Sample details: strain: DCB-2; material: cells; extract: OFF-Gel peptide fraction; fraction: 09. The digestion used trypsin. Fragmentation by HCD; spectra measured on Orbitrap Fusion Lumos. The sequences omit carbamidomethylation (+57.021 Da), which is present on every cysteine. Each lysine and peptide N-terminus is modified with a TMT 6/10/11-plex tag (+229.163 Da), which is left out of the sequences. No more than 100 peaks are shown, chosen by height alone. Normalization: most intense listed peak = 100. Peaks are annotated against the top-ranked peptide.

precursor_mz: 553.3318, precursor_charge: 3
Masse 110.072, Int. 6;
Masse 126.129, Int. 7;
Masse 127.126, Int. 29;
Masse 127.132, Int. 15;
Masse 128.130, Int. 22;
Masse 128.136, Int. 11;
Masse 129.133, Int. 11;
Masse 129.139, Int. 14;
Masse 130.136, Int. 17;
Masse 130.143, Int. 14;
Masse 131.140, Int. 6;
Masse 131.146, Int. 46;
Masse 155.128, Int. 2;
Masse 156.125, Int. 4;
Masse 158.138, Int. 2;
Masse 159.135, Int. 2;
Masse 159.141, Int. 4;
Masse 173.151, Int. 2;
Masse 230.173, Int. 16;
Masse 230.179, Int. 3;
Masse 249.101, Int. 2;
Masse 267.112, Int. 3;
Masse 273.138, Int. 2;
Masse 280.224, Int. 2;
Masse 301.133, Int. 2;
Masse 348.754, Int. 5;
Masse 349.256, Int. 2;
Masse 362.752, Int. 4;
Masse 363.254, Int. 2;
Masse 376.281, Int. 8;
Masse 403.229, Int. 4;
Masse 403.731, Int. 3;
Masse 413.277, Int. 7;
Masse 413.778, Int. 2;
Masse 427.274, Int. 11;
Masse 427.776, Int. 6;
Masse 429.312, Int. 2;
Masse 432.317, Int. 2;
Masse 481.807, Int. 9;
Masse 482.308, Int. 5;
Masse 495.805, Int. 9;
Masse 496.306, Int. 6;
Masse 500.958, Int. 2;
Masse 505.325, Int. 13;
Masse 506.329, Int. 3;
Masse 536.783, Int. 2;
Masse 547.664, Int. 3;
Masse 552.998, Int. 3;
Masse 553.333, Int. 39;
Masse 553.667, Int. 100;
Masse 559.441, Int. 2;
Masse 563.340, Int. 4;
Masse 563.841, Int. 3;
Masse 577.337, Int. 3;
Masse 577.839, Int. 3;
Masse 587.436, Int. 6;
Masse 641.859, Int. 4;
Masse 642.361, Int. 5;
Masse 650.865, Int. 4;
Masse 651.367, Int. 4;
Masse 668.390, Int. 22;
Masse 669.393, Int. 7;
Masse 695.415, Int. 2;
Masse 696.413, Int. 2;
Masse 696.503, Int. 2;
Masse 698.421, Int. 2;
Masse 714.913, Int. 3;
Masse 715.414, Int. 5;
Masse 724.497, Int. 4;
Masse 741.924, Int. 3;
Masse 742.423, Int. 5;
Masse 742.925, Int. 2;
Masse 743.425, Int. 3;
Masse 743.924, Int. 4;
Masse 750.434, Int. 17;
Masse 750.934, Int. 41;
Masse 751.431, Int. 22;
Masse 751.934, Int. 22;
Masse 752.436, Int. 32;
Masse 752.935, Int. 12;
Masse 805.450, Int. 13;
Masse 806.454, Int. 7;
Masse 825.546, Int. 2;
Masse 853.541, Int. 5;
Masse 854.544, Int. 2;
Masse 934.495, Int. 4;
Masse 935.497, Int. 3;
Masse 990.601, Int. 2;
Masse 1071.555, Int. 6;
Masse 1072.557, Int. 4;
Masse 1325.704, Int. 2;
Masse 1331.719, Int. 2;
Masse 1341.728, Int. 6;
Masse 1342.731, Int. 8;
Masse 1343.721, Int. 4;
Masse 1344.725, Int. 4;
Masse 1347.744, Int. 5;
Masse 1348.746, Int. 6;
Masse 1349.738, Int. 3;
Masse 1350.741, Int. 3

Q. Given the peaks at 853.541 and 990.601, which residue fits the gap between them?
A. The gap is 137.060, which matches histidine (H), residue mass 137.059.

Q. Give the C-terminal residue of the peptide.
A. K, that is, lysine.

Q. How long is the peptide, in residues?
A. Number of residues: 7.

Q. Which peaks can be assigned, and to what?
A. y1 = 376.281 | y2 = 505.325 | y3 = 668.390 | y4 = 805.450 | y4^2+ = 403.229 | y5 = 934.495 | y6 = 1071.555 | b1 = 587.436 | b2 = 724.497 | b2^2+ = 362.752 | b3 = 853.541 | b3^2+ = 427.274 | b4 = 990.601 | b4^2+ = 495.805 | b5^2+ = 577.337 | b6^2+ = 641.859 | y3-NH3 = 651.367 | a1 = 559.441 | a2 = 696.503 | a3 = 825.546 | parent^3+ = 553.333 | immonium H = 110.072 | whole tag = 230.173 | reporter = 126.129 | reporter = 127.126 | reporter = 127.132 | reporter = 128.130 | reporter = 128.136 | reporter = 129.133 | reporter = 129.139 | reporter = 130.136 | reporter = 130.143 | reporter = 131.140 | reporter = 131.146 | b2^2+ isotope = 363.254 | y4^2+ isotope = 403.731 | b3^2+ isotope = 427.776 | b4^2+ isotope = 496.306 | y2 isotope = 506.329 | b5^2+ isotope = 577.839 | b6^2+ isotope = 642.361 | y3 isotope = 669.393 | y4 isotope = 806.454 | b3 isotope = 854.544 | y5 isotope = 935.497 | y6 isotope = 1072.557

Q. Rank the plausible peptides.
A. KHEHYEK, 99%

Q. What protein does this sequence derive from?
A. Small ribosomal subunit protein bS21 (rpsU, B8FUM7), residues 34 to 40.